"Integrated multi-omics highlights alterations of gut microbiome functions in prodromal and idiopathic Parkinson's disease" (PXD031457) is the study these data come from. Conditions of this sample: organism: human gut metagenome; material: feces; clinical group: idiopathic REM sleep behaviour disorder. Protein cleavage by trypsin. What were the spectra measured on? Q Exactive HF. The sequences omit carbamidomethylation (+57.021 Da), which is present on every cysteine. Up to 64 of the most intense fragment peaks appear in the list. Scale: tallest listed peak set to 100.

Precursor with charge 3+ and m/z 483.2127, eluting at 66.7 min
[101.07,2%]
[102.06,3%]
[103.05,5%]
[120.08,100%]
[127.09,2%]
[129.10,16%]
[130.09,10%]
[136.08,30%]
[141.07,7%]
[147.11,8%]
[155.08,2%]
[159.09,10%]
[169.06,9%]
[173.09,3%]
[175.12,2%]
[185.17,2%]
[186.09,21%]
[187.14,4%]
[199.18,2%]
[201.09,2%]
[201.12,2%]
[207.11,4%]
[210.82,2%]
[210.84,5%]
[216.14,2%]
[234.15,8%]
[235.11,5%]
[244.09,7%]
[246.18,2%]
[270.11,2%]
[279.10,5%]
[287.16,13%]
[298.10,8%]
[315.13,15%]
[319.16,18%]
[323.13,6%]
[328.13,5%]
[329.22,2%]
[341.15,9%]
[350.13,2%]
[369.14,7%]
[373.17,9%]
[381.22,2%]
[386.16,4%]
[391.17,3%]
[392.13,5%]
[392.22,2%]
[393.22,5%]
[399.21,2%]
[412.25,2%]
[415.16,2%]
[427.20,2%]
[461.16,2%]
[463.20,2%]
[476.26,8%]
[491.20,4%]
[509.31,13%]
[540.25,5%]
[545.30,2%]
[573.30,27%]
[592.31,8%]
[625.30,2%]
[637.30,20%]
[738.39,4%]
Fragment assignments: [(147.11, "y1 +K"), (246.18, "y2 +V"), (393.22, "y3 +M(+15.99)"), (540.25, "y4 +M(+15.99)"), (637.30, "y5 +P"), (319.16, "y5^2"), (186.09, "b2 +AN"), (315.13, "b3 +E"), (386.16, "b4 +A"), (129.10, "y1-18"), (130.09, "y1-17"), (329.22, "y3-64"), (573.30, "y5-64"), (287.16, "y5-64^2"), (169.06, "b2-17"), (298.10, "b3-17"), (369.14, "b4-17"), (173.09, "int EA-28"), (201.09, "int EA"), (207.11, "int AY-28"), (235.11, "int AY"), (244.09, "int NE"), (279.10, "int YD"), (350.13, "int AYD"), (392.13, "int PM(+15.99)M(+15.99)"), (102.06, "Imm-E"), (120.08, "Imm-F"), (136.08, "Imm-Y")]
What it could be:
1. ANEAYDFPM(+15.99)M(+15.99)VK (secure, 99%)
PTMs: oxidation on M9 and oxidation on M10 | Share of listed intensity explained: 71% | Backbone bonds with an ion: 8 of 11 | Neutral mass: 1446.616 Da